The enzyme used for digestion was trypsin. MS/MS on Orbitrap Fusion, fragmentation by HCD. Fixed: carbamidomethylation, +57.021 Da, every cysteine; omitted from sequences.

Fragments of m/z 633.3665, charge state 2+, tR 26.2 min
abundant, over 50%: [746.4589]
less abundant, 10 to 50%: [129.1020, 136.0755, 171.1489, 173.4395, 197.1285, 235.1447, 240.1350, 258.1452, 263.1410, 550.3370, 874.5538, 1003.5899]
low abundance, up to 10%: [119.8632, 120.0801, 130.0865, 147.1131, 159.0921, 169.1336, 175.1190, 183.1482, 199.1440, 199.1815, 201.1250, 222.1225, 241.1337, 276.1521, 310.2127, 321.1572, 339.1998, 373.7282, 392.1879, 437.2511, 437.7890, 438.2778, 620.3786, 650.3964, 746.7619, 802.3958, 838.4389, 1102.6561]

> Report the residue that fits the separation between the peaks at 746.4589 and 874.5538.
The spacing of 128.0949 matches lysine (K), whose residue mass is 128.0950.

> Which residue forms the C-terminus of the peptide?
Arginine, R.

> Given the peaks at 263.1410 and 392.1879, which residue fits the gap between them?
The gap amounts to 129.0469; the matching residue is glutamate (E) at residue mass 129.0426.

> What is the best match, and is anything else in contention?
YVEKPVIVYR
Estimated probability: 99%
Could also be: -

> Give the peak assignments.
| m/z | ion |
|---|---|
| 746.4589 | y6 |
| 235.1447 | a2 |
| 240.1350 | int. EK-H2O |
| 1003.5899 | y8 |
| 136.0755 | immonium Y |
| 263.1410 | b2 |
| 874.5538 | y7 |
| 197.1285 | int. PV |
| 550.3370 | y4 |
| 258.1452 | int. EK |
| 175.1190 | y1 |
| 169.1336 | int. PV-CO |
| 1102.6561 | y9 |
| 437.2511 | y3 |
| 310.2127 | int. PVI |
| 373.7282 | y6^2 |
| 321.1572 | y2-NH3 |
| 392.1879 | b3 |

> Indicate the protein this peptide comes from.
Major outer membrane protein (HMPREF0397_1003, D5RCR8), residues 37 to 46.

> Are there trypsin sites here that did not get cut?
None were missed.